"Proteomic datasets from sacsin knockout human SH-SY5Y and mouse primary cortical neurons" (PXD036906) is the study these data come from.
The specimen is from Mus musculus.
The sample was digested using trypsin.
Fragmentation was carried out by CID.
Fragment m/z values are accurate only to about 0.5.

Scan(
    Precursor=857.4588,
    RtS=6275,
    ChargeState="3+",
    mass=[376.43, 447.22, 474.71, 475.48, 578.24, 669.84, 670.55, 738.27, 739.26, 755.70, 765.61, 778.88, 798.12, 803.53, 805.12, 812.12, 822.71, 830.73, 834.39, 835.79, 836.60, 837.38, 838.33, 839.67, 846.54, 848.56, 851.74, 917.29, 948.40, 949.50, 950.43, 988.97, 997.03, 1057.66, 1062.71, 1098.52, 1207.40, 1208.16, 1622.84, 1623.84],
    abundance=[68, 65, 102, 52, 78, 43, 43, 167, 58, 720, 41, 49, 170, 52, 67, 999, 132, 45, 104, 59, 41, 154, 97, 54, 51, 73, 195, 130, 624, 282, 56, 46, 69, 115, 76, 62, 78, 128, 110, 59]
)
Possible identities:
1. [TMT6plex]-IDRYTQQGFGNLPIC[Carbamidomethyl]MAK[TMT6plex] (99%)
PTMs: a TMT 6/10/11-plex tag on the N-terminus, carbamidomethylation on C15 and a TMT 6/10/11-plex tag on K18; Chemical formula: C108[13C]8H186N28[15N]2O31S2; Calculated mass: 2569.3551 Da; Error: -0.2 ppm; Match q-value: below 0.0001; Species: Mus musculus
Marked peaks: 447.22 (y2) | 474.71 (y6²⁺) | 578.24 (y3) | 669.84 (b9²⁺) | 738.27 (y4) | 739.26 (y4 13C) | 755.70 (b11²⁺) | 812.12 (b12²⁺) | 834.39 (y5-NH3) | 917.29 (b14²⁺) | 948.40 (y6) | 949.50 (y6 13C) | 997.03 (b15²⁺) | 1062.71 (b16²⁺) | 1098.52 (b17²⁺) | 1622.84 (b12) | 1623.84 (b12 13C)